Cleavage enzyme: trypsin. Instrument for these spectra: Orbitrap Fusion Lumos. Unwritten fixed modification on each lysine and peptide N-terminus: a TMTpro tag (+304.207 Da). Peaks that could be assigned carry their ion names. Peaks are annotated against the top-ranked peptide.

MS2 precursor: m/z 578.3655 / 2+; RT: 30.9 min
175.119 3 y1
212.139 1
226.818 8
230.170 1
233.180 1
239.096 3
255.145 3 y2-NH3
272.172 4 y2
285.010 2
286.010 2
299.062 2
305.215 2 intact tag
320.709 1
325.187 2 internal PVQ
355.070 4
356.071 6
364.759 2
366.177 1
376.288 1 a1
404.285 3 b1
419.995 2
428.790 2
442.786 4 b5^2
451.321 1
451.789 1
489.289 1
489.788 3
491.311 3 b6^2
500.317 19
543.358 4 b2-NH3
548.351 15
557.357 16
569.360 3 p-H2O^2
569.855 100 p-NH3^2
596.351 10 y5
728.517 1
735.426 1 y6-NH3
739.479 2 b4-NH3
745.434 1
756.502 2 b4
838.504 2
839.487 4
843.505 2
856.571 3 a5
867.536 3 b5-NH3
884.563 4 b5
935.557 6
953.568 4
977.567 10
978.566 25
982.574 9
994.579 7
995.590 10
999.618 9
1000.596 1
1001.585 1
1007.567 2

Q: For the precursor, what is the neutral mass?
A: That works out to 1154.716 Da: (m/z − 1.00728) × 2.

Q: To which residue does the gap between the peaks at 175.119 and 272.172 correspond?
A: The difference is 97.053, which corresponds to proline (P), residue mass 97.053.

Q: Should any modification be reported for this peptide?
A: Negative.

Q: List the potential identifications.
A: VRPVQPR [95%]

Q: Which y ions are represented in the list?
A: y1, y2 and y5.

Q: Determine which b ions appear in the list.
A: b1, b4, b5 and b6.

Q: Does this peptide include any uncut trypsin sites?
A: Missed sites: 0.

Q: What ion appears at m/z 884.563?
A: At m/z 884.563: b5, corresponding to the first 5 residues (VRPVQ), charge 1+.